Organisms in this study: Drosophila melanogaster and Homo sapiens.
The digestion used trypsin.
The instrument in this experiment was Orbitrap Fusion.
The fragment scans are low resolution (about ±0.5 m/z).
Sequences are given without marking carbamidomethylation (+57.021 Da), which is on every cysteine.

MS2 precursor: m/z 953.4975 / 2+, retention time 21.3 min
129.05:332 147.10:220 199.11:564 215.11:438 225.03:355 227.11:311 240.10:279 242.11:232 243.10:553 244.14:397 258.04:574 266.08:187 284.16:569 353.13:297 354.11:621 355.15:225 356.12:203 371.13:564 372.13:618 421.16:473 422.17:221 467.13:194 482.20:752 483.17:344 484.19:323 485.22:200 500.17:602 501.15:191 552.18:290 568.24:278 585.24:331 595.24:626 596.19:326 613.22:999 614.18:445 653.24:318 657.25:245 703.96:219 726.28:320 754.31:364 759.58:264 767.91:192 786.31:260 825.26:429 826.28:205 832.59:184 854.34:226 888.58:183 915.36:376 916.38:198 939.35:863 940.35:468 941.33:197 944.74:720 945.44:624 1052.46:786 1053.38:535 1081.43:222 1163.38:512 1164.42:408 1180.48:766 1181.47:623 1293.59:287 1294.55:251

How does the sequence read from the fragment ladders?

Precursor m/z = 953.4975, charge = 2+, neutral mass = 1904.980 Da.

y series, read from the C-terminus, starting from water plus a proton (19.018):
y1 147.10: +128.08 = K/Q
y2 284.16: +137.06 = H
y3 421.16: +137.00 = H
y4 552.18: +131.02 = M
y5 653.24: +101.06 = T
y6 754.31: +101.07 = T
y7 825.26: +70.95 = A
y8 939.35: +114.09 = N
y9 1052.46: +113.11 = L/I
y10 1180.48: +128.02 = K/Q
y11 1293.59: +113.11 = L/I
Whole peptide (MH+) minus the last y ion: 612.40 = residues not identified by this step

b series, read from the N-terminus, starting from a proton (1.007):
b2 243.10: +242.09 = a gap that may be E + L/I, or K/Q + N (this step gives no order)
b3 372.13: +129.03 = E
b4 500.17: +128.04 = K/Q
b5 613.22: +113.05 = L/I
b6 726.28: +113.06 = L/I
b7 854.34: +128.06 = K/Q
b9 1081.43: +227.09 = a gap that may be A + R, or K/Q + V, or L/I + N (this step gives no order)

These singly charged ions give only part of the sequence: [242.09 Da]E(K/Q)LL(K/Q)LNATTMHH(K/Q). L = Leu or Ile.

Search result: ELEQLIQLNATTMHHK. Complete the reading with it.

EL accounts for the 242.09 gap (calc. 242.127).
Calculated mass 1904.978 Da; observed 1904.980 Da.

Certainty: very strong
Labelled peaks:
- y1-H2O, 129.05
- y1, 147.10
- a2, 215.11
- b2-H2O, 225.03
- b2, 243.10
- y2-H2O, 266.08
- y2, 284.16
- b3-H2O, 354.11
- b3, 372.13
- y3, 421.16
- b4-H2O, 482.20
- b4, 500.17
- b4 isotope, 501.15
- y4, 552.18
- a5, 585.24
- b5-H2O, 595.24
- b5-H2O isotope, 596.19
- b5, 613.22
- b5 isotope, 614.18
- y5, 653.24
- y12++, 703.96
- b6, 726.28
- y6, 754.31
- y13++, 767.91
- y7, 825.26
- y7 isotope, 826.28
- y14++, 832.59
- b7, 854.34
- y8, 939.35
- y8 isotope, 940.35
- precursor-H2O++, 944.74
- y9, 1052.46
- y9 isotope, 1053.38
- b9, 1081.43
- y10, 1180.48
- y10 isotope, 1181.47
- y11, 1293.59
- y11 isotope, 1294.55